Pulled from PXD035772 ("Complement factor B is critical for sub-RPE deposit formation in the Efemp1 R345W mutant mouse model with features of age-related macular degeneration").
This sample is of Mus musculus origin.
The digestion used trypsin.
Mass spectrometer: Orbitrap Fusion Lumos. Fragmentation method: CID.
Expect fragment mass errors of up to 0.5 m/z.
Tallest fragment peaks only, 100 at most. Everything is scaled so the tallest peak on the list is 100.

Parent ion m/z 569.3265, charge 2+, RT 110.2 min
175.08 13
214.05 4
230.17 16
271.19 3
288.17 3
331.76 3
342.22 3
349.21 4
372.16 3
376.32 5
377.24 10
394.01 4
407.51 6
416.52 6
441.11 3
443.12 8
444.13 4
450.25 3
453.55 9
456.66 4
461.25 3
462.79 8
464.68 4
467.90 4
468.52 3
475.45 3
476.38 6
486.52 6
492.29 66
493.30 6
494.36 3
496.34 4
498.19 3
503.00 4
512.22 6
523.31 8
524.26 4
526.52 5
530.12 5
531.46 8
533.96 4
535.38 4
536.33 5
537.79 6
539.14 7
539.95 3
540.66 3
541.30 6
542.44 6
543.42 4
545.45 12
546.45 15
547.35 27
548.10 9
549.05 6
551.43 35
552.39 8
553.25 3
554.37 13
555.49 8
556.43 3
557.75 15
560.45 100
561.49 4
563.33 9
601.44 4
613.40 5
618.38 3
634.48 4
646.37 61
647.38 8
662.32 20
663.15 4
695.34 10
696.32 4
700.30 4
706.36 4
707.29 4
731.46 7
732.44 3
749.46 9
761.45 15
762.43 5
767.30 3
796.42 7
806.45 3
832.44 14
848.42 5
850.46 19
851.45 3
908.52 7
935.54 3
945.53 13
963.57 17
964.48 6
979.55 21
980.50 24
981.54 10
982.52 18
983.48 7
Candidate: [+229.1629]-FDAVSTLR
Match probability: 50%
Could also be: [+229.1629]-FDAVSTIR (50%)
Leucine and isoleucine cannot be told apart here.
Neutral mass: 1136.638 Da
Peaks accounted for, taking the likeliest candidate:
| m/z | ion |
|---|---|
| 560.45 | precursor-H2O(2+) |
| 492.29 | b2 |
| 646.37 | y6 |
| 662.32 | b4 |
| 850.46 | b6 |
| 963.57 | b7 |
| 761.45 | y7 |
| 832.44 | b6-H2O |
| 945.53 | b7-H2O |
| 175.08 | y1 |
| 545.45 | b3-H2O |
| 377.24 | b1 |
| 749.46 | b5 |
| 563.33 | b3 |
| 647.38 | y6 13C |
| 731.46 | b5-H2O |
| 964.48 | b7 13C |
| 493.30 | b2 13C |
| 476.38 | y4 |
| 762.43 | y7 13C |
| 535.38 | a3 |
| 349.21 | a1 |
| 663.15 | b4 13C |
| 732.44 | b5-H2O 13C |
| 288.17 | y2 |
| 851.45 | b6 13C |
| 271.19 | y2-NH3 |